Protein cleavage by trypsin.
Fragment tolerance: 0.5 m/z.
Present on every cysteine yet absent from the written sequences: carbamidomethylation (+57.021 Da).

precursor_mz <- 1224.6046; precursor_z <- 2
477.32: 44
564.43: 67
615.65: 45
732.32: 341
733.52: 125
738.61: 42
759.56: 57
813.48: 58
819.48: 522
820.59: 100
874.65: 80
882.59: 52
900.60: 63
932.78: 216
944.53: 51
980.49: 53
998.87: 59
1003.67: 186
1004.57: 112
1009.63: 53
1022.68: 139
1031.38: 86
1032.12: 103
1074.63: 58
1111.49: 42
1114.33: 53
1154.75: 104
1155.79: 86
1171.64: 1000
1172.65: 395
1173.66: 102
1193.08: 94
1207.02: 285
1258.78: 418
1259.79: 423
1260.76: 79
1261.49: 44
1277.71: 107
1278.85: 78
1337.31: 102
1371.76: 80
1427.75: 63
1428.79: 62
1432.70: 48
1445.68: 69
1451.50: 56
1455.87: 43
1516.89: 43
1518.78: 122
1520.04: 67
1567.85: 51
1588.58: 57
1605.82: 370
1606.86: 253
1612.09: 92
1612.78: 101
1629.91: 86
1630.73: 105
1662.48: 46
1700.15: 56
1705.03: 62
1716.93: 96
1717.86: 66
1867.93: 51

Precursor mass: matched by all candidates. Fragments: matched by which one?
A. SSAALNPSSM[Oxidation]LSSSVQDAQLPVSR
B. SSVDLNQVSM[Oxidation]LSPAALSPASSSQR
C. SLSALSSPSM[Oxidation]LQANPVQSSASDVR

B - SSVDLNQVSM[Oxidation]LSPAALSPASSSQR. Matched b and y ions by option: 1 for A, 19 for B and 1 for C.

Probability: 0.99
Matched peaks: y4 = 477.32 | y5 = 564.43 | y7 = 732.32 | y8 = 819.48 | y8 13C = 820.59 | y10 = 1003.67 | y10 13C = 1004.57 | y11 = 1074.63 | y12-NH3 = 1154.75 | y12-NH3 13C = 1155.79 | y12 = 1171.64 | y12 13C = 1172.65 | y13 = 1258.78 | b12 = 1277.71 | b12 13C = 1278.85 | y14 = 1371.76 | b14-H2O = 1427.75 | b14 = 1445.68 | b15 = 1516.89 | y15 = 1518.78 | y16 = 1605.82 | y16 13C = 1606.86 | b16-NH3 = 1612.78 | b16 = 1629.91 | b16 13C = 1630.73 | y17 = 1705.03 | b17 = 1716.93 | b17 13C = 1717.86 | b19-NH3 = 1867.93